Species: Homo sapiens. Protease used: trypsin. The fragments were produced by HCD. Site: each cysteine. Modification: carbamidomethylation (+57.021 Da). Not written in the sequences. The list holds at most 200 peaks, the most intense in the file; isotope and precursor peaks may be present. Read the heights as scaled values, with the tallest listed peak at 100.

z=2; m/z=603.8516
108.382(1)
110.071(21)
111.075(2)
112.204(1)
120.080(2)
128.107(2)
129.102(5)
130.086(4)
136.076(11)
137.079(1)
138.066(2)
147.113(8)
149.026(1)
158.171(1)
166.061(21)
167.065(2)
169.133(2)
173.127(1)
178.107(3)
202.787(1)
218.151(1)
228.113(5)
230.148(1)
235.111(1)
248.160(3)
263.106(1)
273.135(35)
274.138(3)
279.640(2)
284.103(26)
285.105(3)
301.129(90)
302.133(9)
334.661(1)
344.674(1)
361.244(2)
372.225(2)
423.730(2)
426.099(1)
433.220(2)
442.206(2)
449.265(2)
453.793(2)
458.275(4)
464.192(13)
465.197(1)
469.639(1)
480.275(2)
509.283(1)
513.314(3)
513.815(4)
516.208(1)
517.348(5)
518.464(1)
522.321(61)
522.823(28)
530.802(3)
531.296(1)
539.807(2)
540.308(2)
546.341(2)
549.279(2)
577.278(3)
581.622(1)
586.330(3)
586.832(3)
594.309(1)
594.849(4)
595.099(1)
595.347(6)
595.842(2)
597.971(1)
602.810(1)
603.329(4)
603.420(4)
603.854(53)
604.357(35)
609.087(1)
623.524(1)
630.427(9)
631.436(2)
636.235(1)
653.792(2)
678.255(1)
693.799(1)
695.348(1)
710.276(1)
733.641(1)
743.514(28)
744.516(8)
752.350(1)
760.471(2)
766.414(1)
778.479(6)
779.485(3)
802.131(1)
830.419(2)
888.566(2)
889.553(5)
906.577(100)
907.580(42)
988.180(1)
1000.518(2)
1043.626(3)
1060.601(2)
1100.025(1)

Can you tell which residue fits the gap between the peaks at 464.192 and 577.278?
Spacing 113.086 -> leucine or isoleucine (L/I), residue mass 113.084.

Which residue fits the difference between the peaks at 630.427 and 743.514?
The separation is 113.087, consistent with leucine or isoleucine (L/I) at residue mass 113.084.

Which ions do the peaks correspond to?
- imm H, 110.071
- imm H iso1, 111.075
- y1-18, 129.102
- y1-17, 130.086
- imm Y, 136.076
- imm Y iso1, 137.079
- y1, 147.113
- y2-18, 230.148
- y2, 248.160
- a2, 273.135
- a2 iso1, 274.138
- b2, 301.129
- b2 iso1, 302.133
- y3, 361.244
- b6^2, 423.730
- y7^2, 453.793
- b3, 464.192
- b3 iso1, 465.197
- b7^2, 480.275
- y8-18^2, 513.314
- y8-17^2, 513.815
- y4, 517.348
- y8^2, 522.321
- y8^2 iso1, 522.823
- b8^2, 530.802
- int. YLIR, 546.341
- a4, 549.279
- b4, 577.278
- parent-18^2, 594.849
- parent-17^2, 595.347
- parent^2, 603.854
- parent^2 iso1, 604.357
- y5, 630.427
- y5 iso1, 631.436
- y6, 743.514
- y6 iso1, 744.516
- y7-18, 888.566
- y7-17, 889.553
- y7, 906.577
- y7 iso1, 907.580
- y8, 1043.626
- b8, 1060.601

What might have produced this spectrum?
YHYLIRLTK (almost certain)

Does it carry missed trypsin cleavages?
Yes: after R6 (1 in all).

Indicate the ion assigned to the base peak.
The identity of the m/z 906.577 peak is y7: the last 7 residues (YLIRLTK), charge 1+.

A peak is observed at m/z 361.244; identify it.
What appears at m/z 361.244 is y3, namely the last 3 residues (LTK), charge 1+.

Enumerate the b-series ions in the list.
b2, b3, b4, b6, b7 and b8.